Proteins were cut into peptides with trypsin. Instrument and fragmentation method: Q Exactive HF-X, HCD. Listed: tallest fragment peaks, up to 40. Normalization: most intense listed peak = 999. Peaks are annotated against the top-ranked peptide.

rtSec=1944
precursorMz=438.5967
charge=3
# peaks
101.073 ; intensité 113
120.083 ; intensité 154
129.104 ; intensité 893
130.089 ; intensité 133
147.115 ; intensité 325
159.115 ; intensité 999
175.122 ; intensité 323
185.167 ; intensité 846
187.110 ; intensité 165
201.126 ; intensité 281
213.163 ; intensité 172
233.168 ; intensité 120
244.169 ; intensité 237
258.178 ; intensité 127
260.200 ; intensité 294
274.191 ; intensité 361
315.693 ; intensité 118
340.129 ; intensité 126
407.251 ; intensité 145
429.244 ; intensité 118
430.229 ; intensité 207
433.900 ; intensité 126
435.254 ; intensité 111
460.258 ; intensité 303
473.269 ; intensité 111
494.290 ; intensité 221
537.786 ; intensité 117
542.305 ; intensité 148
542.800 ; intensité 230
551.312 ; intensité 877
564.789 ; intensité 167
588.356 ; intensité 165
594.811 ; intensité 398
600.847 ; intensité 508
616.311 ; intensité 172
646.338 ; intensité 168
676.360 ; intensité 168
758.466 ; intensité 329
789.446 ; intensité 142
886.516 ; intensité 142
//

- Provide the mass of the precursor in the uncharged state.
  1312.768 Da, obtained as 3 × (m/z − 1.00728).

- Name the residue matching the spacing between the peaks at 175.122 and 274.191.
  Gap 99.069: valine (V), residue mass 99.068.

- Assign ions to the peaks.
  101.073 imm. Q, 175.122 y1, 185.167 a2, 213.163 b2, 274.191 y2, 435.254 y8-NH3++, 460.258 y4, 494.290 y9++, 542.305 y10-H2O++, 542.800 y10-NH3++, 551.312 y10++, 588.356 y5, 600.847 y11++, 758.466 y7, 886.516 y8

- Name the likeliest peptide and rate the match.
  IVNTQGLKGEVR (confidence 99%)